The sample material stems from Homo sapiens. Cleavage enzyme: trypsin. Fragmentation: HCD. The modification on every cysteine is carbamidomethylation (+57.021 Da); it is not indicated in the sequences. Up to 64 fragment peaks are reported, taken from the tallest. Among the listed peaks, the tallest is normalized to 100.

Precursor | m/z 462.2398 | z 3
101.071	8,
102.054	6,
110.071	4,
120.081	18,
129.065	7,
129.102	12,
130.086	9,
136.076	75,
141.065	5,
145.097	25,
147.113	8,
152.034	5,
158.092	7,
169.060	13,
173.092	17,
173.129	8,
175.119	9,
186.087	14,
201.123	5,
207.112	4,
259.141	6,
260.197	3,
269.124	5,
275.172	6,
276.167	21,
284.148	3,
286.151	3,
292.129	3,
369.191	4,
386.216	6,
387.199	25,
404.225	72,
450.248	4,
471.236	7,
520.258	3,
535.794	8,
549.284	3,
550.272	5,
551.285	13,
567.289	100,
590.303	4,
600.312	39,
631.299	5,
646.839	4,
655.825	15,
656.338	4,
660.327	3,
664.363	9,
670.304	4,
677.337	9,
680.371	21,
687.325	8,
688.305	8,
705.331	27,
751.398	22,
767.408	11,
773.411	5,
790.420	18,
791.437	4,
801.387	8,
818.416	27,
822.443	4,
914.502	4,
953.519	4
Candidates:
  GQERFSLYQTR 99%
Formula: C60H93N19O19; Monoisotopic mass: 1383.6895 Da; Precursor mass error: +5.8 ppm; Protein's organism: Homo sapiens; Order not fixed by the main ion series: G1-Q2
Identified fragments:
m/z 101.071: imm. Q
m/z 102.054: imm. E
m/z 120.081: imm. F
m/z 136.076: imm. Y
m/z 158.092: a2
m/z 169.060: b2-NH3
m/z 173.129: int SL-CO
m/z 175.119: y1
m/z 186.087: b2
m/z 201.123: int SL
m/z 259.141: y2-NH3
m/z 276.167: y2
m/z 284.148: y4 2+
m/z 286.151: int ER
m/z 292.129: int YQ
m/z 386.216: y3-H2O
m/z 387.199: y3-NH3
m/z 404.225: y3
m/z 471.236: b4
m/z 535.794: y8 2+
m/z 549.284: y4-H2O
m/z 567.289: y4
m/z 600.312: y9 2+
m/z 655.825: y10-NH3 2+
m/z 677.337: a6
m/z 680.371: y5
m/z 687.325: b6-H2O
m/z 688.305: b6-NH3
m/z 705.331: b6
m/z 767.408: y6
m/z 790.420: a7
m/z 801.387: b7-NH3
m/z 818.416: b7